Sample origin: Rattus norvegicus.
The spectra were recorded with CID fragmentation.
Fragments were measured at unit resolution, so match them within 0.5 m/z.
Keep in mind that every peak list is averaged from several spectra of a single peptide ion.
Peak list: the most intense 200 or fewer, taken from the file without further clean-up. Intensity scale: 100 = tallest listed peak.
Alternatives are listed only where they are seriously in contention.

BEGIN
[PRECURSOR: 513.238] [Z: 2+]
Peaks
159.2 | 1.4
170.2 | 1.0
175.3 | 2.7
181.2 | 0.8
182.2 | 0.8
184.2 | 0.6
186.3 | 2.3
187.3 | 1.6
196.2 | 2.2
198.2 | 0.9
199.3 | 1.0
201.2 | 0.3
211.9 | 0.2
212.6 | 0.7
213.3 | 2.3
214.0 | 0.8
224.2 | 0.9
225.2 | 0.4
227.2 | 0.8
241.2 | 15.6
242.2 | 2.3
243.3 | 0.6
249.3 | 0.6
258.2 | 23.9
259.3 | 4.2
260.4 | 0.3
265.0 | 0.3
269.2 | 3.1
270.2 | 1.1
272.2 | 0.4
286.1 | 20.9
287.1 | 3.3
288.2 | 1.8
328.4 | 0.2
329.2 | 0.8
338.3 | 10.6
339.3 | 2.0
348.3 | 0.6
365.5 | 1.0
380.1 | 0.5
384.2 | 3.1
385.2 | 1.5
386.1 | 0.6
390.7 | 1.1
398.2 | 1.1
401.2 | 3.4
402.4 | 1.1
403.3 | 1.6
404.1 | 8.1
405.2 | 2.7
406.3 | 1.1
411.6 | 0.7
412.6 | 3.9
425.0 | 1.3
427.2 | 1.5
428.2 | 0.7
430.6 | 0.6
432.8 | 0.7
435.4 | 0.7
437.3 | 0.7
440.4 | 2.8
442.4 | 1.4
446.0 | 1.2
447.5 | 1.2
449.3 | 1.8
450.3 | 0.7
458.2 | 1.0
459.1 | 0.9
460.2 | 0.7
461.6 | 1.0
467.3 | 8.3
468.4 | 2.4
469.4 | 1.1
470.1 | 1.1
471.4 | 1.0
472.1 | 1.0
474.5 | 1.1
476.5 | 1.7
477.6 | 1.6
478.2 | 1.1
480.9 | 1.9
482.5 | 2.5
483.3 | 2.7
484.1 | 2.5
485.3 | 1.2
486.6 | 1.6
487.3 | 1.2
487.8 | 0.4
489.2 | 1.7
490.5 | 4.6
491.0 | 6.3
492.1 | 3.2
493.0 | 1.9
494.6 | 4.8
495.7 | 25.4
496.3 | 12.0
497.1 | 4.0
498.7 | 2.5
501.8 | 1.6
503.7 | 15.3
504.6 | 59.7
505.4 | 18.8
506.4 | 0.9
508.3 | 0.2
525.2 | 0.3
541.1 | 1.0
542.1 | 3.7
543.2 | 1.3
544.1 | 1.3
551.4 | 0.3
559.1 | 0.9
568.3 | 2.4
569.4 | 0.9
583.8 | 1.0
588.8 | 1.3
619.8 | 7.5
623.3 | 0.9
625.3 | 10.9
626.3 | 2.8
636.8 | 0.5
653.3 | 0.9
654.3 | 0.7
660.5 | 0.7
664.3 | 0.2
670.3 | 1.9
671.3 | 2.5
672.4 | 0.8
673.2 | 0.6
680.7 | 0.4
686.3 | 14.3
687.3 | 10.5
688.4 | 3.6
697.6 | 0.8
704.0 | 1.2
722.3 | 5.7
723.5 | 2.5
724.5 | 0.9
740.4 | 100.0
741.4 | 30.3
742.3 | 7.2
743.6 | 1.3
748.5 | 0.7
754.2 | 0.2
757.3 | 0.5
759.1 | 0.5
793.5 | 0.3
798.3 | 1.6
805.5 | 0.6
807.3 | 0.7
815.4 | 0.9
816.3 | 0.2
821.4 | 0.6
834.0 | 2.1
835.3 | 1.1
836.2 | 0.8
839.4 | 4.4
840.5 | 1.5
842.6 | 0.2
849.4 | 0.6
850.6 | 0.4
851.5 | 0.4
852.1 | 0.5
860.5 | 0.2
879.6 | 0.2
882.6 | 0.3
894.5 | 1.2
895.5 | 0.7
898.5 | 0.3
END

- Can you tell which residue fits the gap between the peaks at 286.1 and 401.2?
  That is a gap of 115.1, so it matches aspartate (D) (residue mass 115.0).

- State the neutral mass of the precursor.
  Mass (neutral) 1024.461 Da, computed as (m/z − 1.00728) × 2.

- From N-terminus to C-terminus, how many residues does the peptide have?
  The peptide is 8 residues long.

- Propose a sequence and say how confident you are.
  {"WVDGTEYR": 0.99}

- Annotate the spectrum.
  175.3: y1
258.2: a2
286.1: b2
338.3: y2
401.2: b3
402.4: b3 13C
467.3: y3
468.4: y3 13C
504.6: precursor-H2O^2+
568.3: y4
569.4: y4 13C
625.3: y5
626.3: y5 13C
722.3: y6-H2O
740.4: y6
741.4: y6 13C
839.4: y7
840.5: y7 13C

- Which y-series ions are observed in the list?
  y1, y2, y3, y4, y5, y6 and y7.

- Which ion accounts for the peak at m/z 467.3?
  m/z 467.3 = y3; the last 3 residues (EYR), charge 1+.

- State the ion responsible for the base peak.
  What appears at m/z 740.4 is y6, namely the last 6 residues (DGTEYR), charge 1+.